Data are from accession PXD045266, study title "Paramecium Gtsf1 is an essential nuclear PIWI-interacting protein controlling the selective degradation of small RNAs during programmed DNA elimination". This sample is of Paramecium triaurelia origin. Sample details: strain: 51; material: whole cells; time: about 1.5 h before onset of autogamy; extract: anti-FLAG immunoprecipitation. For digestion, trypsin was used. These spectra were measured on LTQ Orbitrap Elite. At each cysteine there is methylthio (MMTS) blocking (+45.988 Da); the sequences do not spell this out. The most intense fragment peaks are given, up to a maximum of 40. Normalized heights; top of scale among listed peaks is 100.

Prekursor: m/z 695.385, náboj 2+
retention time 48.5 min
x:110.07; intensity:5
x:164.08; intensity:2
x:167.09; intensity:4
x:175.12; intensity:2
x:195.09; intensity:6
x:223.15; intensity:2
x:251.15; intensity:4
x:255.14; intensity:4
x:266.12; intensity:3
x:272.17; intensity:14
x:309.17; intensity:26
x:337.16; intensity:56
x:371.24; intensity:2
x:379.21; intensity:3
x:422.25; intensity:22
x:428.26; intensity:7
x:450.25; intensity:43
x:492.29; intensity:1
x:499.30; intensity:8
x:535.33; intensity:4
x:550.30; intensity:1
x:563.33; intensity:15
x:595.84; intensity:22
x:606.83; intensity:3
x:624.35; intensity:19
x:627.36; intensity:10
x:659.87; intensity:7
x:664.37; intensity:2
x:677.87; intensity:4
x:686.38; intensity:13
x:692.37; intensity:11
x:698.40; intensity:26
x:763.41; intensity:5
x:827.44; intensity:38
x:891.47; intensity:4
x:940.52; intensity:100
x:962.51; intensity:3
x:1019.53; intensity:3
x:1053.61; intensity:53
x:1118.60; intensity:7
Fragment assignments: imm(H) at 110.07 | internal GH-CO at 167.09 | y_1 at 175.12 | internal GH at 195.09 | y_2-NH3 at 255.14 | internal AGH at 266.12 | y_2 at 272.17 | a_4 at 309.17 | b_4 at 337.16 | y_3 at 371.24 | internal AGHI at 379.21 | a_5 at 422.25 | y_4 at 428.26 | b_5 at 450.25 | y_5 at 499.30 | a_6 at 535.33 | b_6 at 563.33 | y_11(2+) at 595.84 | y_12(2+) at 624.35 | y_6 at 627.36 | y_13(2+) at 659.87 | a_7 at 664.37 | parent-H2O(2+) at 686.38 | b_7 at 692.37 | y_7 at 698.40 | b_8 at 763.41 | y_8 at 827.44 | b_9 at 891.47 | y_9 at 940.52 | b_10 at 962.51 | b_11 at 1019.53 | y_10 at 1053.61 | b_12 at 1118.60
Sequences that fit: {"AAGHILEAQAGVPR": 0.99}
Modifications: none; Molecular formula: C60H100N20O18; Theoretical neutral mass: 1388.7524 Da; Measured neutral mass: 1388.755 Da; Cleavage: one end was not made by the enzyme; Residues the ladder does not order: none